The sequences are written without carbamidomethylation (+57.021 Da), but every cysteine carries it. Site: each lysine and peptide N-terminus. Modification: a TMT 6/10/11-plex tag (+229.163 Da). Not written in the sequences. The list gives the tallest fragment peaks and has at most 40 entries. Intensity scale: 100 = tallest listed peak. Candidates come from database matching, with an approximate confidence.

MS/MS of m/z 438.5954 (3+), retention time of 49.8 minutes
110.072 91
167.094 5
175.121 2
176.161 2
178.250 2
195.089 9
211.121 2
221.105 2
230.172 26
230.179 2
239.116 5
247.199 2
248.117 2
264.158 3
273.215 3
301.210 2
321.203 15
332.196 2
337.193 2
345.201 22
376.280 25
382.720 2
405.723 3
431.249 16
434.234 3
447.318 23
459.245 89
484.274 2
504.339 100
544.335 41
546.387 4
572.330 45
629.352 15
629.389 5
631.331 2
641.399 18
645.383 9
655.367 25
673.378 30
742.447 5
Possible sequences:
  DNITHGAK [secure, 99%]
Monoisotopic mass: 1312.7505 Da
Error: +10.5 ppm
Matched intensity: 92%
Backbone bonds with an ion: 7 of 7
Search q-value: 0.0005
Protein: histidine kinase (Dhaf_2158, B8FS54)
Species: Desulfitobacterium hafniense
Precursor neutral mass: 1312.764 Da
Order not shown by the fragments: none
Peak labels: 110.072: Imm-H | 167.094: internal HG-CO | 195.089: internal HG | 211.121: internal TH-CO | 221.105: internal TH-H2O | 230.172: intact tag | 239.116: internal TH | 321.203: y4²⁺ | 345.201: b1 | 376.280: y1 | 405.723: b5²⁺ | 431.249: a2 | 434.234: b6²⁺ | 447.318: y2 | 459.245: b2 | 504.339: y3 | 544.335: a3 | 572.330: b3 | 641.399: y4 | 645.383: a4 | 655.367: b4-H2O | 673.378: b4 | 742.447: y5

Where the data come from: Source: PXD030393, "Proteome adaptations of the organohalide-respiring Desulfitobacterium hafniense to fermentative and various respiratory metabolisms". The sample is from Desulfitobacterium hafniense DCB-2. Recorded for this sample: strain: DCB-2; material: cells; extract: OFF-Gel peptide fraction; fraction: 09. Protease: trypsin. Instrument: Orbitrap Fusion Lumos (fragmentation by HCD).